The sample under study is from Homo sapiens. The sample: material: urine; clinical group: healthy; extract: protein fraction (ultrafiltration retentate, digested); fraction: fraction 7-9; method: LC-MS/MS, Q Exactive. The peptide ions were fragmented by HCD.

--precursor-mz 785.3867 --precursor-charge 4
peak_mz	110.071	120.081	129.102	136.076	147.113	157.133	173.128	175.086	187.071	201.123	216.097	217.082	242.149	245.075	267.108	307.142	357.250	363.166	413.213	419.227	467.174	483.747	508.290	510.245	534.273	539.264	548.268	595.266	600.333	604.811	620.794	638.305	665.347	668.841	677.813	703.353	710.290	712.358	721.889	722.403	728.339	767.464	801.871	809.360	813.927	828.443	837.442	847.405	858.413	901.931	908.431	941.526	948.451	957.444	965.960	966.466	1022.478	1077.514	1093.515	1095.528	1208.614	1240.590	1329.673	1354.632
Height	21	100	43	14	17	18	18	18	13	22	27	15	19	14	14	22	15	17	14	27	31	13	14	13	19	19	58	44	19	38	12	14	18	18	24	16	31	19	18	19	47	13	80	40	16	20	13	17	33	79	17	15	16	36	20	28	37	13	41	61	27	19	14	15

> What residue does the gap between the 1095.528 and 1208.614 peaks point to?
Here the gap is 113.086, a match for leucine or isoleucine (L/I) with its residue mass of 113.084.

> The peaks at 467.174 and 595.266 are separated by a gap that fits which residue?
A gap of 128.092 fits lysine (K), residue mass 128.095.

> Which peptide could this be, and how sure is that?
LKHELTDEELQSLFTNFANVVDKC(cam)C(cam)K
Probability: 99%
Runners-up: none close

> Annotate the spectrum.
110.071 → imm. H
120.081 → imm. F
129.102 → y1-H2O
147.113 → y1
173.128 → internal SL-CO
201.123 → internal SL
216.097 → internal QS
217.082 → internal TD
242.149 → internal LQ
245.075 → internal DE
267.108 → internal HE
307.142 → y2
363.166 → internal FTN
419.227 → b7++
467.174 → y3
483.747 → b8++
508.290 → b4
539.264 → b9-H2O++
548.268 → b9++
595.266 → y4
604.811 → b10++
620.794 → y10++
668.841 → b11++
677.813 → y11++
703.353 → b12-H2O++
710.290 → y5
712.358 → b12++
728.339 → y12++
801.871 → y13++
809.360 → y6
837.442 → b7
858.413 → y14++
901.931 → y15++
908.431 → y7
957.444 → y16-NH3++
965.960 → y16++
966.466 → y16++ isotope
1022.478 → y8
1077.514 → b9-H2O
1093.515 → y9
1095.528 → b9
1208.614 → b10
1240.590 → y10
1354.632 → y11

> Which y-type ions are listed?
y1, y2, y3, y4, y5, y6, y7, y8, y9, y10, y11, y12, y13, y14, y15 and y16.

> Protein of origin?
Afamin (AFM, P43652), residues 557 to 582.

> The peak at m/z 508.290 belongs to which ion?
You are looking at b4 at m/z 508.290, which corresponds to the first 4 residues (LKHE), charge 1+.

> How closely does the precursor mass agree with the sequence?
From the calculated m/z, 785.3863, an error of +0.5 ppm follows.